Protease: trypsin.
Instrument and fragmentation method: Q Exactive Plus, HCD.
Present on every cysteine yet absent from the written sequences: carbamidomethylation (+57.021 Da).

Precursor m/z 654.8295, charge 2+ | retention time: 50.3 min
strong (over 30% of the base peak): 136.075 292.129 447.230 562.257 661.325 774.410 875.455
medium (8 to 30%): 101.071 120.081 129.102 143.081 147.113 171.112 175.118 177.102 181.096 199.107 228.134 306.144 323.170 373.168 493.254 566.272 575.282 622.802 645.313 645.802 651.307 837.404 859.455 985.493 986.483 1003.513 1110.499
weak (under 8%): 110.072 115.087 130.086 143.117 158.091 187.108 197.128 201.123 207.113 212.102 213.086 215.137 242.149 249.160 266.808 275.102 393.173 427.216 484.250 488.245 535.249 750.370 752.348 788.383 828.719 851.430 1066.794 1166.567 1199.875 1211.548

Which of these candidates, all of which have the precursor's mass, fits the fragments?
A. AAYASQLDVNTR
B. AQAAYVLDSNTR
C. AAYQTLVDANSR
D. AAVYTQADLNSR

Answer: C
b and y ions matched to peaks: 5 for A, 2 for B, 11 for C and 4 for D.

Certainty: very strong, 99%
Assigned peaks: 101.071 -> imm(Q), 115.087 -> a2, 136.075 -> imm(Y), 143.081 -> b2, 158.091 -> y1-17, 175.118 -> y1, 197.128 -> internal-TL-18, 215.137 -> internal-TL, 292.129 -> internal-YQ, 306.144 -> b3, 393.173 -> internal-YQT, 447.230 -> y4, 493.254 -> y9-18^2, 535.249 -> b5, 562.257 -> y5, 575.282 -> y10-17^2, 661.325 -> y6, 774.410 -> y7, 875.455 -> y8, 986.483 -> y9-17, 1003.513 -> y9, 1166.567 -> y10